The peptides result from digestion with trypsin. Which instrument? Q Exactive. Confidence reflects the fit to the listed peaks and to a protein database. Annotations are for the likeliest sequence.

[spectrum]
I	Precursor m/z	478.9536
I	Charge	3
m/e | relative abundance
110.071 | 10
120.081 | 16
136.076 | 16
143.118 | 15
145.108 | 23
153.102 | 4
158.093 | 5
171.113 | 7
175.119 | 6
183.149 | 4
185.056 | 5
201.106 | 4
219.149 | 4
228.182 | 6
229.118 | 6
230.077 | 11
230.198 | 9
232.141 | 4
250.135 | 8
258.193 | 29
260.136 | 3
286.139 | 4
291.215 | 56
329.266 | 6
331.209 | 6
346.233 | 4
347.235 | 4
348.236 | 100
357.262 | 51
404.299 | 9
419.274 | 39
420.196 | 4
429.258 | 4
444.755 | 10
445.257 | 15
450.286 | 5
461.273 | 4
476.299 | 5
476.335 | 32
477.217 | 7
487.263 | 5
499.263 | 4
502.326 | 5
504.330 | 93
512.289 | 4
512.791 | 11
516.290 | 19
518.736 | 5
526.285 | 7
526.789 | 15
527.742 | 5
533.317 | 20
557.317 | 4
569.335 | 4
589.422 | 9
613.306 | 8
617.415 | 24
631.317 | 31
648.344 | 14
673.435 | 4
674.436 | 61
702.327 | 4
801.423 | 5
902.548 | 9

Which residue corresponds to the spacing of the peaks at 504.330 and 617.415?
The match is leucine or isoleucine (L/I): gap 113.085, residue mass 113.084.

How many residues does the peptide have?
Residues: 11.

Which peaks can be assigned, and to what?
y1 +K[iTRAQ4plex] (291.215), y2 +G (348.236), y3 +A (419.274), y4 +N (533.317), y5 +D (648.344), b1 +[iTRAQ4plex]-L (258.193), b2 +V (357.262), b3 +F (504.330), b4 +L (617.415), b5 +G (674.436), b7 +LD (902.548), y2-NH3 (331.209), y4-NH3 (516.290), y5-NH3 (631.317), y7-NH3 (801.423), a1 (230.198), a2 (329.266), a3 (476.335), a4 (589.422), int LG-CO (143.118), int LG (171.113), int LD (229.118), int DN (230.077), int GLD (286.139), imm F (120.081), whole tag (145.108)

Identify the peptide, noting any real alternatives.
[iTRAQ4plex]-LVFLGLDNAGK[iTRAQ4plex] (prob. 0.90)

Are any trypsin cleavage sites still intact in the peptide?
No missed sites.

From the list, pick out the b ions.
b1, b2, b3, b4, b5 and b7.

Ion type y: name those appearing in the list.
y1, y2, y3, y4 and y5.

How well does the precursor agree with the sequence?
m/z (calc) = 478.9568; error = -6.7 ppm.